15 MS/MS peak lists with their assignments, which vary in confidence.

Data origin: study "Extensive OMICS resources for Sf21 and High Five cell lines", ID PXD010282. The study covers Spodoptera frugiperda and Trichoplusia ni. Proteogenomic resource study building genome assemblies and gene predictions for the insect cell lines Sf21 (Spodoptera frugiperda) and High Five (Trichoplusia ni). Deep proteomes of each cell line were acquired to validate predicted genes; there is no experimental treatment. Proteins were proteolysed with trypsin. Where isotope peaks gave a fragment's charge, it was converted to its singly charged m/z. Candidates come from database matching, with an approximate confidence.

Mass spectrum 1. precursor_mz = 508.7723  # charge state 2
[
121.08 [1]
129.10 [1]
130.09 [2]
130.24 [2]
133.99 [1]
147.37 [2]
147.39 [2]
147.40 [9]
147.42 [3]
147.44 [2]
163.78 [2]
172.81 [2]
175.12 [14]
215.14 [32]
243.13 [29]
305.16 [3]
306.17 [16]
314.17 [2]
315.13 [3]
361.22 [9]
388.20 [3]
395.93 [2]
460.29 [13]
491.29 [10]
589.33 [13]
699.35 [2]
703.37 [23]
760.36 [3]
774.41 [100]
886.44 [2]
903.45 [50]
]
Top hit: IEANEVVSR, 99%
Backbone bonds with an ion: 7 of 8
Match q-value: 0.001
Matched peaks: 175.12 = y1; 361.22 = y3; 460.29 = y4; 589.33 = y5; 703.37 = y6; 774.41 = y7; 903.45 = y8; 243.13 = b2; 314.17 = b3; 215.14 = a2; 315.13 = internal EAN

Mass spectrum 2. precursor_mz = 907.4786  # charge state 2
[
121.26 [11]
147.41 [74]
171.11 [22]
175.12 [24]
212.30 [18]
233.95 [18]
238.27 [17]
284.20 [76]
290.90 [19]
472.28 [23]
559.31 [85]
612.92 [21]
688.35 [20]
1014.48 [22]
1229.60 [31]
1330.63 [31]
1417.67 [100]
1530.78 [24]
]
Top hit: VALLSTGNELQEPSEVK, 90%
Backbone bonds with an ion: 7 of 16
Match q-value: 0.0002
Matched peaks: 559.31 = y5; 688.35 = y6; 1229.60 = y11; 1330.63 = y12; 1417.67 = y13; 1530.78 = y14; 171.11 = b2; 284.20 = b3

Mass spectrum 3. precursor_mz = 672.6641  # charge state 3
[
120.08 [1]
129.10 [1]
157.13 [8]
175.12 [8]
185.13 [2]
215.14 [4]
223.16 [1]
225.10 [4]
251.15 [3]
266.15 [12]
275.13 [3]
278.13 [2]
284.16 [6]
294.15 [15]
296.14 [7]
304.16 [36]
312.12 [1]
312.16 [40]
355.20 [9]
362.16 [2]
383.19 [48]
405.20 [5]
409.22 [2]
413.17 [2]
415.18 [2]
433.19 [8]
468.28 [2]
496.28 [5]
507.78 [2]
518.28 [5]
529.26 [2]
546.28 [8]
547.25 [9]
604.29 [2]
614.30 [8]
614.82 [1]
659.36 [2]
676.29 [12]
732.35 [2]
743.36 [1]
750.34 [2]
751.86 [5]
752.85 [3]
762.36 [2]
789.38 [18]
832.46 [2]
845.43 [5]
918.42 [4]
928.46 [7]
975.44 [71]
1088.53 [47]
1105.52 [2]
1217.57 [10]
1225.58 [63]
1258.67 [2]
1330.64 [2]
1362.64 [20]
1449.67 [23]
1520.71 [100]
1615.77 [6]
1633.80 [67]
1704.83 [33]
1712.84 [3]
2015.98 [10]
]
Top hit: (pyro)-QSLAIASHHLGEIEQDER, 99%
Backbone bonds with an ion: 14 of 17
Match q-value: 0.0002
Matched peaks: 175.12 = y1; 304.16 = y2; 547.25 = y4; 676.29 = y5; 789.38 = y6; 918.42 = y7; 975.44 = y8; 1088.53 = y9; 1225.58 = y10; 1362.64 = y11; 1449.67 = y12; 1520.71 = y13; 1633.80 = y14; 1704.83 = y15; 312.16 = b3; 383.19 = b4; 496.28 = b5; 928.46 = b9; 1712.84 = b16; 604.29 = y10-H2O(2+); 751.86 = y13-H2O(2+); 1615.77 = y14-H2O; 294.15 = b3-H2O; 284.16 = a3; 355.20 = a4; 468.28 = a5; 2015.98 = p; 157.13 = internal LA-CO; 185.13 = internal LA; 223.16 = internal HL-CO; 225.10 = internal SH; 251.15 = internal HL; 275.13 = internal HH; 278.13 = internal ASH-H2O; 296.14 = internal ASH; 362.16 = internal SHH; 409.22 = internal IASH; 433.19 = internal ASHH

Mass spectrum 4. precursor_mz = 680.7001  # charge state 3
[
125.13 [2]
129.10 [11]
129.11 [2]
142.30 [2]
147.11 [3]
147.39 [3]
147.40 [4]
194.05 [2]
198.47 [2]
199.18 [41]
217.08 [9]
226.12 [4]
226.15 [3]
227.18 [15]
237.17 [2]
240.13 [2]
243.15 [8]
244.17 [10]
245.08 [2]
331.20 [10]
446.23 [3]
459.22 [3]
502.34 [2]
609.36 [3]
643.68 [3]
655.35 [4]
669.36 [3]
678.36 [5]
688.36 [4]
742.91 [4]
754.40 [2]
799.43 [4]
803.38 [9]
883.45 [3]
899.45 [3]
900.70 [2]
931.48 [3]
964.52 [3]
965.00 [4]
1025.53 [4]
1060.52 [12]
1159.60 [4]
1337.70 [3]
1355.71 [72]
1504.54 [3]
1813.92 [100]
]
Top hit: LLSENKPVVEKDELDSPK, 99%
Backbone bonds with an ion: 12 of 17
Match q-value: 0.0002
Matched peaks: 147.11 = y1; 244.17 = y2; 331.20 = y3; 446.23 = y4; 688.36 = y6; 803.38 = y7; 931.48 = y8; 1060.52 = y9; 1159.60 = y10; 1355.71 = y12; 678.36 = y12(2+); 799.43 = y14(2+); 1813.92 = y16; 227.18 = b2; 129.10 = y1-H2O; 226.15 = y2-H2O; 1337.70 = y12-H2O; 669.36 = y12-H2O(2+); 199.18 = a2; 217.08 = internal SE; 243.15 = internal NK; 245.08 = internal DE; 459.22 = internal SENK

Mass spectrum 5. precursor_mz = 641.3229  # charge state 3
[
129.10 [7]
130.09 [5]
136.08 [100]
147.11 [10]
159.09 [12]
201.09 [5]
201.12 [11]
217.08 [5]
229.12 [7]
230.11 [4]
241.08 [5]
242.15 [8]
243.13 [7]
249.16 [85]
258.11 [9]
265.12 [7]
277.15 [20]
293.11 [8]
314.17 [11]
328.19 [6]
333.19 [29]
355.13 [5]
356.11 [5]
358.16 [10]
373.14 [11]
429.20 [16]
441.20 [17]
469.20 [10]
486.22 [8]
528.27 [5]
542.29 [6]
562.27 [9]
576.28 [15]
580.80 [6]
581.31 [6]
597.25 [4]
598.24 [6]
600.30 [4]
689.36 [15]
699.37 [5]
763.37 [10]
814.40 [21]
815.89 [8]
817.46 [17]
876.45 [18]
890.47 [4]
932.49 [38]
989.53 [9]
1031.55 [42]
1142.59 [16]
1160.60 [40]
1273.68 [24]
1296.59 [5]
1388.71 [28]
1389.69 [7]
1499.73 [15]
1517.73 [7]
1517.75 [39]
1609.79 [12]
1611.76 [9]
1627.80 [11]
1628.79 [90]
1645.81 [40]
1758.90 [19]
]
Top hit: YLQEDIEVDKINEWK, 99%
Backbone bonds with an ion: 13 of 14
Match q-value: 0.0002
Matched peaks: 147.11 = y1; 333.19 = y2; 576.28 = y4; 689.36 = y5; 817.46 = y6; 932.49 = y7; 1031.55 = y8; 1160.60 = y9; 580.80 = y9(2+); 1273.68 = y10; 1388.71 = y11; 1517.75 = y12; 1645.81 = y13; 1758.90 = y14; 277.15 = b2; 129.10 = y1-H2O; 130.09 = y1-NH3; 1142.59 = y9-H2O; 1499.73 = y12-H2O; 1627.80 = y13-H2O; 1628.79 = y13-NH3; 814.40 = y13-H2O(2+); 249.16 = a2; 201.12 = internal DI-CO; 229.12 = internal DI; 230.11 = internal QE-CO; 242.15 = internal LQ; 243.13 = internal IE; 258.11 = internal QE; 355.13 = internal QED-H2O; 358.16 = internal EDI; 373.14 = internal QED; 136.08 = immonium Y; 159.09 = immonium W

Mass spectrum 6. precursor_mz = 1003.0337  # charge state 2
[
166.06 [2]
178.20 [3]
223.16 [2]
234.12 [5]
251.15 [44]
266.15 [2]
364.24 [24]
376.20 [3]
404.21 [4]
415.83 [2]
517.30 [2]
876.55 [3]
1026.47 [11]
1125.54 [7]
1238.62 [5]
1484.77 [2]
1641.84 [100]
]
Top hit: IHIPPASTQSDEIVIAGEK, 60%
Matched peaks: 404.21 = y4; 517.30 = y5; 1641.84 = y16; 251.15 = b2; 364.24 = b3; 223.16 = a2; 266.15 = internal PPA

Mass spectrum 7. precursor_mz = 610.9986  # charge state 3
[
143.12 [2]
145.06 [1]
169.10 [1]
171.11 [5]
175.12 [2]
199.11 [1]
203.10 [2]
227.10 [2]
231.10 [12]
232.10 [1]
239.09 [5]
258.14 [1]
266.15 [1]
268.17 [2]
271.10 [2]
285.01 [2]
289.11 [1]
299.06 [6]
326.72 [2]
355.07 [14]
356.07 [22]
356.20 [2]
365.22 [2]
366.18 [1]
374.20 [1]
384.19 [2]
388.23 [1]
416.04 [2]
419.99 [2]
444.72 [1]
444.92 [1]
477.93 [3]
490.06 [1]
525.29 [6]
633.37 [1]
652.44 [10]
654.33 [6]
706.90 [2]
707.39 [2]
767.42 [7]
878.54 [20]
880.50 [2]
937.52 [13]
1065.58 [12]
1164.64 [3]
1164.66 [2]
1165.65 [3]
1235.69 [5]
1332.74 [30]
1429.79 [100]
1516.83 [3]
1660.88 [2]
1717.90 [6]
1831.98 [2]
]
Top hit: LGSGSPPAVQGLLEHNVR, 99%
Backbone bonds with an ion: 16 of 17
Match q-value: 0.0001
Matched peaks: 175.12 = y1; 388.23 = y3; 525.29 = y4; 654.33 = y5; 767.42 = y6; 880.50 = y7; 937.52 = y8; 1065.58 = y9; 1164.64 = y10; 1235.69 = y11; 1332.74 = y12; 1429.79 = y13; 1516.83 = y14; 1660.88 = y16; 1717.90 = y17; 171.11 = b2; 258.14 = b3; 384.19 = b5-H2O; 143.12 = a2; 145.06 = internal GS; 169.10 = internal PA; 266.15 = internal PPA; 268.17 = internal PAV; 289.11 = internal GSGS; 365.22 = internal PPAV; 1165.65 = y10 M+1

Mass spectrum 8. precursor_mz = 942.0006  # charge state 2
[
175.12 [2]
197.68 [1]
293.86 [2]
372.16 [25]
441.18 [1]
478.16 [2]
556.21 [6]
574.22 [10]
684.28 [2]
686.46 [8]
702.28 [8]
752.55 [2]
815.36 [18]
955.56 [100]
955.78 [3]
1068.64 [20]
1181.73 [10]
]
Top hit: (pyro)-QIM(ox)SDQLLPGDVVSLIR, 90%
Backbone bonds with an ion: 7 of 16
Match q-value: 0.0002
Matched peaks: 175.12 = y1; 686.46 = y6; 955.56 = y9; 1068.64 = y10; 1181.73 = y11; 372.16 = b3; 574.22 = b5; 702.28 = b6; 815.36 = b7; 441.18 = b4-H2O; 556.21 = b5-H2O; 478.16 = internal M(ox)SDQ

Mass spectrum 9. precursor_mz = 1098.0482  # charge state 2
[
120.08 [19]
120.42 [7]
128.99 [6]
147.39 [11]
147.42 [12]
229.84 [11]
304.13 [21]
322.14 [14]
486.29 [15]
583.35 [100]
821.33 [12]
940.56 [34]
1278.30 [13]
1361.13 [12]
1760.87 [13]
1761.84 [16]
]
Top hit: SSFLPYDSTQEPIFPPELK, 90%
Backbone bonds with an ion: 5 of 18
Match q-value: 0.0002
Matched peaks: 486.29 = y4; 583.35 = y5; 940.56 = y8; 1760.87 = y15; 322.14 = b3; 304.13 = b3-H2O; 120.08 = immonium F

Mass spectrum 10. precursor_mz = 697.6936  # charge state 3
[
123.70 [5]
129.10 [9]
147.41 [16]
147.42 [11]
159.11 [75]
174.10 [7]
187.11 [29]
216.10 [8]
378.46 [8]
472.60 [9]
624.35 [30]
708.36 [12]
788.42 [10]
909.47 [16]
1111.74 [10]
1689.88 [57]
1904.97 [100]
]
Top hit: SVSQNTTENGRDIETIAKK, 60%
Matched peaks: 788.42 = y14(2+); 1689.88 = y15; 909.47 = y16(2+); 1904.97 = y17; 187.11 = b2; 129.10 = y1-H2O; 159.11 = a2; 216.10 = internal SQ

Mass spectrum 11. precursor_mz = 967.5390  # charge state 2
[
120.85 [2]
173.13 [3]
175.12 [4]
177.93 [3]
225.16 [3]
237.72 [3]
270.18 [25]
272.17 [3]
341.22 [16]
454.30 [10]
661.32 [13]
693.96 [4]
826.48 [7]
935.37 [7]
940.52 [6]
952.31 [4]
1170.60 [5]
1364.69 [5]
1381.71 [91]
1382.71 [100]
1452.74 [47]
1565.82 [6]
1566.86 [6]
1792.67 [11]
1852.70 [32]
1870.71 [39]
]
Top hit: VGLVLAPNTENPALEAAVR, 90%
Backbone bonds with an ion: 8 of 18
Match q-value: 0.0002
Matched peaks: 175.12 = y1; 826.48 = y8; 940.52 = y9; 1170.60 = y11; 1381.71 = y13; 1452.74 = y14; 1565.82 = y15; 270.18 = b3; 1364.69 = y13-NH3; 1382.71 = y13 M+1

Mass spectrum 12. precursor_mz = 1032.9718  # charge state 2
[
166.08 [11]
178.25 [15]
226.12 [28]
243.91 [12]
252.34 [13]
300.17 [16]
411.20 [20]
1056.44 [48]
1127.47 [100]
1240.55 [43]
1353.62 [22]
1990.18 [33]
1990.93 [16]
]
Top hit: WDPQGQLLASC(cam)SDDMTLK, 60%
Matched peaks: 1056.44 = y9; 1127.47 = y10; 1240.55 = y11; 1353.62 = y12; 226.12 = internal PQ; 411.20 = internal PQGQ

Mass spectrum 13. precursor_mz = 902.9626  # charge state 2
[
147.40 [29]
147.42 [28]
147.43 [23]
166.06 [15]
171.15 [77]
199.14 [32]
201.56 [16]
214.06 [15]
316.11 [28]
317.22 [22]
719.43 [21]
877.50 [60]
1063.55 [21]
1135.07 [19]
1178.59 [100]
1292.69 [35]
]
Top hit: VVEGEIDDAGTTTTVAVK, 90%
Backbone bonds with an ion: 6 of 17
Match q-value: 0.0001
Matched peaks: 317.22 = y3; 719.43 = y7; 877.50 = y9; 1063.55 = y11; 1178.59 = y12; 199.14 = b2; 171.15 = a2; 316.11 = internal EGE

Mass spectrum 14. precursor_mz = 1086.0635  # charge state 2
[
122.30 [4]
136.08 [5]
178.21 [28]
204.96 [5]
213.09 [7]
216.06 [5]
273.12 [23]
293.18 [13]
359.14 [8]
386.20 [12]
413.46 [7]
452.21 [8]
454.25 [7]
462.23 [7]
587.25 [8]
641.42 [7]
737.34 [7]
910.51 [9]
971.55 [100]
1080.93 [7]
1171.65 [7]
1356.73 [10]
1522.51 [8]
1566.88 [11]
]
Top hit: SAMSVEPIWAQPPEQFLLK, 60%
Matched peaks: 971.55 = y8; 1356.73 = y11; 1566.88 = y13; 359.14 = b4-H2O; 587.25 = b6-H2O; 452.21 = internal QPPE

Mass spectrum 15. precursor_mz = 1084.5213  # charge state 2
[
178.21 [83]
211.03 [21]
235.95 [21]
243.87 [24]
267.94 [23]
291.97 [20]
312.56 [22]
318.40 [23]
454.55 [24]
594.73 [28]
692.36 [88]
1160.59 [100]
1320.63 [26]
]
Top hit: VNSEGLFTC(cam)PVNASPVDYAK, 60%
Matched peaks: 692.36 = y6; 1160.59 = y11; 1320.63 = y12